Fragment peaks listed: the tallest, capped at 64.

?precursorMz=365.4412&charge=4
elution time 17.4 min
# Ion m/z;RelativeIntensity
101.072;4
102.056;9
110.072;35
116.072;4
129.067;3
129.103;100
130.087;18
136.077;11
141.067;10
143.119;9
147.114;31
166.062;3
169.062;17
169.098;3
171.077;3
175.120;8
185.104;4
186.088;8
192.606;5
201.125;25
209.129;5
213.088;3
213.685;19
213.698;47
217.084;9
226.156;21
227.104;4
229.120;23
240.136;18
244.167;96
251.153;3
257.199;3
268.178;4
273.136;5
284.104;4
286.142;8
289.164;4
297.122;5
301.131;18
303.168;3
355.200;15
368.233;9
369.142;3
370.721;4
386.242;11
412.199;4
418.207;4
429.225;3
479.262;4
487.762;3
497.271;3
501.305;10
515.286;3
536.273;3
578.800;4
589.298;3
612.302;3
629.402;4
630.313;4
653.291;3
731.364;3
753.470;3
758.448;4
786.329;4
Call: VEGQATDEKKEPK (99%)
Monoisotopic mass: 1457.7362 Da
Backbone bonds with an ion: 8 of 12
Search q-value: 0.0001
Organism: Homo sapiens
Precursor neutral mass: 1457.736 Da
Order not shown by the fragments: V1-E2, Q4-A5, T6-D7, K10-E11
Peak identities:
m/z 101.072: immonium Q
m/z 102.056: immonium E
m/z 129.103: y1-H2O
m/z 130.087: y1-NH3
m/z 147.114: y1
m/z 201.125: a2
m/z 226.156: y2-H2O
m/z 229.120: b2
m/z 244.167: y2
m/z 286.142: b3
m/z 355.200: y3-H2O
m/z 368.233: int EKK-H2O
m/z 370.721: y6-H2O++
m/z 386.242: int EKK
m/z 487.762: y8++
m/z 501.305: y4
m/z 515.286: int EKKE
m/z 578.800: y10-NH3++
m/z 629.402: y5
m/z 758.448: y6

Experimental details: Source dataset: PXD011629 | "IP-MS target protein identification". Digestion protease: trypsin. Fragmentation | HCD.